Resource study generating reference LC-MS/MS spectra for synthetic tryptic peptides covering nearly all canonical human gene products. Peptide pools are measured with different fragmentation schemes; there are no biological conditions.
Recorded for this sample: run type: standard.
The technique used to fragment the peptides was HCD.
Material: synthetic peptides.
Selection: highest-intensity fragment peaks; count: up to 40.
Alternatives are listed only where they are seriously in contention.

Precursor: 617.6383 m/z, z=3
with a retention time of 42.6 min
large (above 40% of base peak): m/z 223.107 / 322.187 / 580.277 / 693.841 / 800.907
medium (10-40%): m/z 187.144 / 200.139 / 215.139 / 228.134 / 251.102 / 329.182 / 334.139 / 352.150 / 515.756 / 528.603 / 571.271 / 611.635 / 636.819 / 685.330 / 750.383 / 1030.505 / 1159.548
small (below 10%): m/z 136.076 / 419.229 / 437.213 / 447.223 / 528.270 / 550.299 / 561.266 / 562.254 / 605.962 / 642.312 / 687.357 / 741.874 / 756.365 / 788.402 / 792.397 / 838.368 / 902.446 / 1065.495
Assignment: SYTLNIEGANTHLDFR
Match probability: 99%
Alternatives: -
Modified residues: none | Monoisotopic mass: 1849.8959 Da | Precursor mass error: -1.5 ppm | Explained intensity: 94% | Bonds covered: 12 of 15 | Residues whose order the peaks leave open: S1-Y2, G8-A9, F15-R16
Annotated peaks: 223.107 a2 | 693.841 y12++ | 322.187 y2 | 580.277 y10++ | 800.907 y14++ | 251.102 b2 | 636.819 y11++ | 750.383 y13++ | 352.150 b3 | 611.635 p-H2O+++ | 515.756 y9++ | 334.139 b3-H2O | 187.144 int TL-CO | 571.271 y10-H2O++ | 1030.505 y9 | 1159.548 y10 | 228.134 int LN | 200.139 int LN-CO | 329.182 int TLN | 685.330 y12-NH3++ | 215.139 int TL | 447.223 b4-H2O | 687.357 y5 | 792.397 y14-NH3++ | 562.254 b5-NH3 | 550.299 y4 | 902.446 y7 | 437.213 y3 | 136.076 imm. Y | 788.402 y6 | 756.365 b14-H2O++ | 741.874 y13-NH3++ | 561.266 b5-H2O